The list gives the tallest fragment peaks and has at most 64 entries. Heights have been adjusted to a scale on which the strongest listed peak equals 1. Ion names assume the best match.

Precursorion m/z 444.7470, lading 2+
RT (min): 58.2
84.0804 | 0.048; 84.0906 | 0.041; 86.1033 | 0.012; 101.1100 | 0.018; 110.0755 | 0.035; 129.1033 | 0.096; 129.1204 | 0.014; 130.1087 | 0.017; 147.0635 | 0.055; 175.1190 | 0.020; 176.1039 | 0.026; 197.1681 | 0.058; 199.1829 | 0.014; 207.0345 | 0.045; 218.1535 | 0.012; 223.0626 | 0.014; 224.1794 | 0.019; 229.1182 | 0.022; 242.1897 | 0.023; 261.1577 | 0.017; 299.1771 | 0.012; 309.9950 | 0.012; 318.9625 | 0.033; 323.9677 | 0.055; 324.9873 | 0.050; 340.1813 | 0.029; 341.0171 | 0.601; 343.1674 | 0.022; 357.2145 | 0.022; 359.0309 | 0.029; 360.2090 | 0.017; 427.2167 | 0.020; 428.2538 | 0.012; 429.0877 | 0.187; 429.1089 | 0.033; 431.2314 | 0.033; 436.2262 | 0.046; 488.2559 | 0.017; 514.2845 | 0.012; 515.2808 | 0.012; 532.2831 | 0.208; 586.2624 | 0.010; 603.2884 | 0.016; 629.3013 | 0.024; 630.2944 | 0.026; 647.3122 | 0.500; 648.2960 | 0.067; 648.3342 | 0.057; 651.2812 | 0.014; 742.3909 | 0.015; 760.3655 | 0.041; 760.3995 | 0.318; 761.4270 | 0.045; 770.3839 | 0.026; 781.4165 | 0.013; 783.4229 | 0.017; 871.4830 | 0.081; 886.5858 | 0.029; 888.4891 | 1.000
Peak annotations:
175.1190,y1
360.2090,y3
431.2314,y4
532.2831,y5
647.3122,y6
760.3995,y7
242.1897,b2
357.2145,b3
343.1674,y3-NH3
514.2845,y5-H2O
629.3013,y6-H2O
630.2944,y6-NH3
742.3909,y7-H2O
224.1794,b2-H2O
340.1813,b3-NH3
101.1100,a1
436.2262,parent-NH3++
888.4891,parent
84.0804,immonium K-NH3
Ranked matches: {"KIDTANAR": "confident, 99%"}
Modified residues: none; Molecular formula: C36H65N13O13; Mass error: -3.4 ppm; Share of listed intensity explained: 55%; Backbone bonds with an ion: 6 of 7; Organism: Helicobacter pylori; Order not fixed by the main ion series: N6-A7

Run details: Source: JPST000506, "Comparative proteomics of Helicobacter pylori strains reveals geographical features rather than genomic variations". Experimental condition: organism: Helicobacter pylori. The protease used was trypsin.